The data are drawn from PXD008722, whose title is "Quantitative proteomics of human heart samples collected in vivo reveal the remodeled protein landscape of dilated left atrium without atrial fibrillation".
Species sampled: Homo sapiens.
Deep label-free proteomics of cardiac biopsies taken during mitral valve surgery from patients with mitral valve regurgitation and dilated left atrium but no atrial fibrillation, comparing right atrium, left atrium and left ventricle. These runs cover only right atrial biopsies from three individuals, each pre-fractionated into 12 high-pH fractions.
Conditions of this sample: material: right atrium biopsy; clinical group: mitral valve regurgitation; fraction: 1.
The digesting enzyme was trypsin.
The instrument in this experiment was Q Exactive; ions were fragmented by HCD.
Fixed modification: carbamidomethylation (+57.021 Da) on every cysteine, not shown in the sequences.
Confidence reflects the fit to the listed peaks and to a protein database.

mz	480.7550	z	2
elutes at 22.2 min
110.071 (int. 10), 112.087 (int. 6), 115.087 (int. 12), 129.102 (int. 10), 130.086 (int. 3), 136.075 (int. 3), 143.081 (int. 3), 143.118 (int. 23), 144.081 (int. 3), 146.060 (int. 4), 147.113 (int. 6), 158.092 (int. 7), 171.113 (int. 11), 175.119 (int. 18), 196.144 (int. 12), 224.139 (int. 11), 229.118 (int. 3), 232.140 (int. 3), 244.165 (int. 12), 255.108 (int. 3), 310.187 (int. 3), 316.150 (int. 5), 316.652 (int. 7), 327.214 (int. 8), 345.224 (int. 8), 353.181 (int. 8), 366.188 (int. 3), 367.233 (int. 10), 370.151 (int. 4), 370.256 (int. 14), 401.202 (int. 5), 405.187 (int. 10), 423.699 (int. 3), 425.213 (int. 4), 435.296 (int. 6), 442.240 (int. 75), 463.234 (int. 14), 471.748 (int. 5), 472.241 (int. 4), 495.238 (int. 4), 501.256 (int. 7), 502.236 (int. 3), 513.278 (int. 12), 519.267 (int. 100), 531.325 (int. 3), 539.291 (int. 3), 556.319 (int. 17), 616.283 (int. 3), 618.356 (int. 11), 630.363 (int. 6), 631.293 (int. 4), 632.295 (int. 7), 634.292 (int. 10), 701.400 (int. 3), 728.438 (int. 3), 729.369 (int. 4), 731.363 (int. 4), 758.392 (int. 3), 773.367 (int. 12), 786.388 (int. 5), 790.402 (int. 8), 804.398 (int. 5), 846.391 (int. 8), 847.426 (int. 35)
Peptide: GLRDPW[+3.9949]GR
Reliability: 0.90
Mods: oxidation to kynurenine on W6
Molecular formula: C41H65N15O12
Bonds covered: 6 of 7
Protein: NADH dehydrogenase [ubiquinone] 1 beta subcomplex subunit 3 (NDUFB3, O43676)
Order taken from the database: G1-L2
Matched peaks:
110.071 (int. 10) = ?, 112.087 (int. 6) = immonium R-NH3, 115.087 (int. 12) = ?, 129.102 (int. 10) = ?, 130.086 (int. 3) = ?, 136.075 (int. 3) = ?, 143.081 (int. 3) = ?, 143.118 (int. 23) = a2, 144.081 (int. 3) = ?, 146.060 (int. 4) = ?, 147.113 (int. 6) = ?, 158.092 (int. 7) = y1-NH3, 171.113 (int. 11) = b2, 175.119 (int. 18) = y1, 196.144 (int. 12) = ?, 224.139 (int. 11) = ?, 229.118 (int. 3) = ?, 232.140 (int. 3) = y2, 244.165 (int. 12) = ?, 255.108 (int. 3) = ?, 310.187 (int. 3) = b3-NH3, 316.150 (int. 5) = ?, 316.652 (int. 7) = ?, 327.214 (int. 8) = b3, 345.224 (int. 8) = ?, 353.181 (int. 8) = ?, 366.188 (int. 3) = ?, 367.233 (int. 10) = ?, 370.151 (int. 4) = ?, 370.256 (int. 14) = ?, 401.202 (int. 5) = ?, 405.187 (int. 10) = y3-NH3, 423.699 (int. 3) = ?, 425.213 (int. 4) = b4-NH3, 435.296 (int. 6) = ?, 442.240 (int. 75) = b4, 463.234 (int. 14) = ?, 471.748 (int. 5) = parent-H2O^2+, 472.241 (int. 4) = parent-NH3^2+, 495.238 (int. 4) = ?, 501.256 (int. 7) = y4-H2O, 502.236 (int. 3) = y4-NH3, 513.278 (int. 12) = ?, 519.267 (int. 100) = y4, 531.325 (int. 3) = ?, 539.291 (int. 3) = b5, 556.319 (int. 17) = ?, 616.283 (int. 3) = y5-H2O, 618.356 (int. 11) = ?, 630.363 (int. 6) = ?, 631.293 (int. 4) = ?, 632.295 (int. 7) = ?, 634.292 (int. 10) = y5, 701.400 (int. 3) = ?, 728.438 (int. 3) = ?, 729.369 (int. 4) = b6, 731.363 (int. 4) = ?, 758.392 (int. 3) = a7, 773.367 (int. 12) = y6-NH3, 786.388 (int. 5) = b7, 790.402 (int. 8) = y6, 804.398 (int. 5) = ?, 846.391 (int. 8) = ?, 847.426 (int. 35) = ?